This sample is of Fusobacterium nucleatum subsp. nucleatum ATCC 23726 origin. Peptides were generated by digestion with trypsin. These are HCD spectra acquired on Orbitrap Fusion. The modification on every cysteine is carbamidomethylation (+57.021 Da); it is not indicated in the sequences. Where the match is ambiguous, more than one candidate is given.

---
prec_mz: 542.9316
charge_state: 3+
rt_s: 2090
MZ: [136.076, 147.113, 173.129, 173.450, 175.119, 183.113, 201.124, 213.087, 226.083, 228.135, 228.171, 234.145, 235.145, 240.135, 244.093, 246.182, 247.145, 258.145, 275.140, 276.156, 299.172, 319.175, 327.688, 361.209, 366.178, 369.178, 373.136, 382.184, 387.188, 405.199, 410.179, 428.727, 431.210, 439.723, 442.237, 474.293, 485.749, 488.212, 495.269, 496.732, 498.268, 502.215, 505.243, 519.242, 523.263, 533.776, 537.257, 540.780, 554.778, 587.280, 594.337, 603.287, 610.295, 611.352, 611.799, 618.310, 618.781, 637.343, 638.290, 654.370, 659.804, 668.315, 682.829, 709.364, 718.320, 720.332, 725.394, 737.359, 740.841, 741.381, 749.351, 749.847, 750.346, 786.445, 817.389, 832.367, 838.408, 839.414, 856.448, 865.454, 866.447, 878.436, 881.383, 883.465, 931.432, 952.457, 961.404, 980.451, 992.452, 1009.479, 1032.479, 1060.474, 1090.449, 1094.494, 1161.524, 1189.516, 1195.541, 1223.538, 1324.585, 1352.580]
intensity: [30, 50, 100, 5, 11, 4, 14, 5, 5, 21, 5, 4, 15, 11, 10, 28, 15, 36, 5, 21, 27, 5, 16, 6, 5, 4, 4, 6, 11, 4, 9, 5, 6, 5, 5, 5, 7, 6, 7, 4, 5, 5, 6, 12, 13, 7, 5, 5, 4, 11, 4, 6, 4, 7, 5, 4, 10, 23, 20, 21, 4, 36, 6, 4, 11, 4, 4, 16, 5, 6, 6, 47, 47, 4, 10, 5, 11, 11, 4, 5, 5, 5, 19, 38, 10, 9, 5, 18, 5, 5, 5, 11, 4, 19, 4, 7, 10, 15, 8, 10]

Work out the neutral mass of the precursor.
1625.773 Da, obtained as 3 × (m/z − 1.00728).

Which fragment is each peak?
y1 at 147.11, y2 at 276.16, y3 at 405.20, y4 at 519.24, y5 at 618.31, y6 at 749.35, y10²⁺ at 618.78, y11²⁺ at 668.32, y12²⁺ at 749.85, b7 at 878.44, b7²⁺ at 439.72, b8 at 1009.48, b8²⁺ at 505.24, b9²⁺ at 554.78, b10²⁺ at 611.80, b12²⁺ at 740.84, y2-H2O at 258.15, y3-H2O at 387.19, y4-NH3 at 502.22, y6-H2O²⁺ at 366.18, y8-H2O²⁺ at 488.21, y11-NH3²⁺ at 659.80, b2-NH3 at 275.14, b7-NH3²⁺ at 431.21, b8-NH3 at 992.45, b8-NH3²⁺ at 496.73, b10-NH3²⁺ at 603.29, parent-NH3³⁺ at 537.26, internal NEE at 373.14, imm(Y) at 136.08, y12²⁺ iso1 at 750.35

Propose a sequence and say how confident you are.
{"KYVSREDMVNEEK": "99%"}

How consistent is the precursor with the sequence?
The calculated m/z comes out at 542.9313, for an error of +0.6 ppm.

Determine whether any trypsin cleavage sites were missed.
The enzyme failed to cut after K1 and R5, giving a count of 2.